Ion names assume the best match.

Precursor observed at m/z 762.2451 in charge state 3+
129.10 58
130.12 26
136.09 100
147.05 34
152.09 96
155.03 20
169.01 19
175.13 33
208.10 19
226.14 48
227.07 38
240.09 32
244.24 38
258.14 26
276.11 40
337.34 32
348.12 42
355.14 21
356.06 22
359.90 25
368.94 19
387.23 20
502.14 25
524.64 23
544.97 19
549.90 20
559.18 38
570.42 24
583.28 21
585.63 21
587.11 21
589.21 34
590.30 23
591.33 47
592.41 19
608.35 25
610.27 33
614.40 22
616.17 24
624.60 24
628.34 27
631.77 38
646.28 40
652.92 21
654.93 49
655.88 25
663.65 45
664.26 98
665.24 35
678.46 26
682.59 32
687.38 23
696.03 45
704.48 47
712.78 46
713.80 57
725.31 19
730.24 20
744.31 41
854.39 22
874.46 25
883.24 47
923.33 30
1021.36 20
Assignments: 147.05 is y1 +K, 276.11 is y2 +E, 502.14 is y4 +PE, 559.18 is y5 +G, 646.28 is y6 +S, 226.14 is b2 +KP, 355.14 is b3 +E, 129.10 is y1-H2O, 258.14 is y2-H2O, 387.23 is y3-H2O, 544.97 is y10-H3PO4^2, 208.10 is b2-H2O, 624.60 is b9-H2O^2, 628.34 is y11-H3PO4^2 or y6-H2O
What it could be:
* KPES(ph)S(ph)KDS(ph)S(ph)EDESGPEEK: likely, 65%
* KPES(ph)S(ph)KDSS(ph)EDES(ph)GPEEK: long shot, 15%
* KPES(ph)SKDS(ph)S(ph)EDES(ph)GPEEK: long shot, 10%
* KPES(ph)S(ph)KDS(ph)SEDES(ph)GPEEK: long shot, 5%
From protein: ADP-ribose glycohydrolase MACROD2 (Macrod2, Q3UYG8)
Organism: Mus musculus

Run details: Organism(s): Mus musculus. The measurements were made on Orbitrap Fusion Lumos. Fragments were measured at unit resolution, so match them within 0.5 m/z.